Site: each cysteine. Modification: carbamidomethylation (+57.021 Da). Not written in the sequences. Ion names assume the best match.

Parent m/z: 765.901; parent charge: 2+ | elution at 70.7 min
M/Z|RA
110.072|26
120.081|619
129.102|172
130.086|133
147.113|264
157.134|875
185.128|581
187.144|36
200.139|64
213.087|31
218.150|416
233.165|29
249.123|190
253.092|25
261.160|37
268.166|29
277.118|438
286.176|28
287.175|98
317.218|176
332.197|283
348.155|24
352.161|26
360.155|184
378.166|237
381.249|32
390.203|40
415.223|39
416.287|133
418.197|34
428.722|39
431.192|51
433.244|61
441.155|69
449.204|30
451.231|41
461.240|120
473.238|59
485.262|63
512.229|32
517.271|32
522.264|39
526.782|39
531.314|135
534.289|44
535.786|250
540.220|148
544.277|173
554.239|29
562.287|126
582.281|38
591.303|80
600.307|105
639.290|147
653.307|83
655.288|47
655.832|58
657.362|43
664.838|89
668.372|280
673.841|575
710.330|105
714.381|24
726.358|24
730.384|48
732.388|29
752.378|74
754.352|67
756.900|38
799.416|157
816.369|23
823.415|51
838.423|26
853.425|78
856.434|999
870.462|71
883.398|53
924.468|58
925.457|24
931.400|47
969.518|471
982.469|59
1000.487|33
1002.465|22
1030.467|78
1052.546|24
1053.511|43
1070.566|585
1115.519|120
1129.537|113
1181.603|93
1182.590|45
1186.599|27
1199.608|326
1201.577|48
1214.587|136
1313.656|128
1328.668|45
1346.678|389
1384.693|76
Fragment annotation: 147.113: y1 +K | 218.150: y2 +A | 317.218: y3 +V | 416.287: y4 +V | 531.314: y5 +D | 668.372: y6 +H | 799.416: y7 +M | 856.434: y8 +G | 428.722: y8^2 | 969.518: y9 +L | 485.262: y9^2 | 1070.566: y10 +T | 535.786: y10^2 | 1199.608: y11 +E | 600.307: y11^2 | 1346.678: y12 +F | 673.841: y12^2 | 730.384: y13^2 +I | 185.128: b2 +AI | 332.197: b3 +F | 461.240: b4 +E | 562.287: b5 +T | 732.388: b7 +LG | 1000.487: b9 +MH | 1115.519: b10 +D | 1214.587: b11 +V | 1313.656: b12 +V | 1384.693: b13 +A | 129.102: y1-H2O | 130.086: y1-NH3 | 200.139: y2-H2O | 838.423: y8-H2O | 1052.546: y10-H2O | 526.782: y10-H2O^2 | 1181.603: y11-H2O | 1182.590: y11-NH3 | 591.303: y11-H2O^2 | 1328.668: y12-H2O | 664.838: y12-H2O^2 | 544.277: b5-H2O | 657.362: b6-H2O | 714.381: b7-H2O | 157.134: a2 | 433.244: a4 | 534.289: a5 | 1186.599: a11 | 756.900: prec-H2O^2 | 233.165: internal IF-CO | 249.123: internal FE-CO | 253.092: internal HD | 261.160: internal IF | 277.118: internal FE | 352.161: internal HDV | 360.155: internal FET-H2O | 378.166: internal FET | 390.203: internal IFE | 441.155: internal GMHD | 451.231: internal HDVV | 110.072: H immonium | 120.081: F immonium
Candidates, best first:
- AIFETLGMHDVVAK, 0.99
Mods: none
Calculated mass: 1529.7912 Da
Matched intensity: 84%
Bond coverage: 13 of 13
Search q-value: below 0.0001
Protein match: Small ribosomal subunit protein uS5 (rpsE, A0A3G8M7A5)
Residues the ladder does not order: none

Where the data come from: Sample organism: Methylocystis hydrogenophila. Sample details: strain: SC2; material: cells. The proteins underwent trypsin digestion. Spectra from Q Exactive.